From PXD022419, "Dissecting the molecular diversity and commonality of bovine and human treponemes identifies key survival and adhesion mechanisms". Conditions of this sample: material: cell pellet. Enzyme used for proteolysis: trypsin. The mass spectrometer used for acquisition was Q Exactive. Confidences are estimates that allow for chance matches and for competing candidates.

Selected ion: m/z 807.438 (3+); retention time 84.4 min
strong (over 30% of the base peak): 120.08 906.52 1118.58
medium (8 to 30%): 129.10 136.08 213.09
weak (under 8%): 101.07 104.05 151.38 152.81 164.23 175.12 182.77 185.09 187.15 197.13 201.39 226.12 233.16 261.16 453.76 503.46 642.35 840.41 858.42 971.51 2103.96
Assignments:
101.07 imm Q
120.08 imm F
175.12 y1
185.09 internal PD-CO
213.09 internal PD
226.12 internal PQ
233.16 internal IF-CO
261.16 internal IF
453.76 y7²⁺
642.35 b6
840.41 b8-H2O
858.42 b8
906.52 y7
971.51 b9
1118.58 b10
Assignment: GLKDDIDTIFLAPDPQFFVLR
Conf.: very likely
Mods: none
Formula: C114H174N26O32
Monoisotopic mass: 2419.2787 Da
Precursor neutral mass: 2419.292 Da